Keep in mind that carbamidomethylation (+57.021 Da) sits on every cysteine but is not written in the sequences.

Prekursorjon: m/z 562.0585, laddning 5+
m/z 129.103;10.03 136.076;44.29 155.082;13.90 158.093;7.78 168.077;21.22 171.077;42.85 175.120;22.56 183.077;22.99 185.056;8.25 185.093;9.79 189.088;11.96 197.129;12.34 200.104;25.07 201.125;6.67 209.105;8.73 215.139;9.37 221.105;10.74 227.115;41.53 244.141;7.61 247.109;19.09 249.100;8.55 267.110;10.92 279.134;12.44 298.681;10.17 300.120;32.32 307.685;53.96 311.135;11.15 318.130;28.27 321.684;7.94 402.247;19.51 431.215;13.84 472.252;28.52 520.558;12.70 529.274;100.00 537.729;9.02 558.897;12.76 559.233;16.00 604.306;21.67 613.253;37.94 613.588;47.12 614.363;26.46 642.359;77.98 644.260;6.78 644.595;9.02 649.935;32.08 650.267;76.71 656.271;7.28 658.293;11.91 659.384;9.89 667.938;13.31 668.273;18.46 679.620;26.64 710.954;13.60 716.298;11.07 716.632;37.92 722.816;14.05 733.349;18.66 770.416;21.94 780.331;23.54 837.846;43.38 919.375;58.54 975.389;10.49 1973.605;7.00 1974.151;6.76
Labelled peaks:
- y1, 175.120
- y3, 402.247
- y5, 604.306
- y6, 733.349
- y10++, 658.293
- y11++, 722.816
- y12++, 780.331
- y12+++, 520.558
- y13++, 837.846
- y13+++, 558.897
- y14++, 919.375
- y14+++, 613.253
- y16+++, 679.620
- b2, 244.141
- b4, 472.252
- b5, 529.274
- b6, 642.359
- b6++, 321.684
- b7, 770.416
- y1-NH3, 158.093
- b2-NH3, 227.115
- a6, 614.363
- int(QA), 200.104
- int(EH-H2O), 249.100
- int(EH), 267.110
- imm Y, 136.076
- y13+++ isotope, 559.233
- y14+++ isotope, 613.588
Proposed peptide: SRLDGLQAQYDDECREHESDVQR
Confidence in the match: 0.99
Could also be: n/a
Elemental formula: C112H176N38O45S | Theoretical neutral mass: 2805.2372 Da | Intensity explained: 55% | Protein: Uncharacterized protein (MGAL_10B077567, A0A8B6HIW0) | Residues: 365-387 | Taxon: Mytilus galloprovincialis

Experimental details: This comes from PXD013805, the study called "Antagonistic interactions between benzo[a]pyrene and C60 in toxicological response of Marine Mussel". Species: Mytilus galloprovincialis. Digestive gland homogenised in RIPA buffer; 100 µg protein digested by FASP with trypsin, STAGE-tip cleanup; nano RSLC separation, positive ESI on Orbitrap Velos Pro, data-dependent top-10 CID, label-free. The sample: material: digestive gland. enzyme=trypsin. The experiment used LTQ Orbitrap Velos as its mass spectrometer.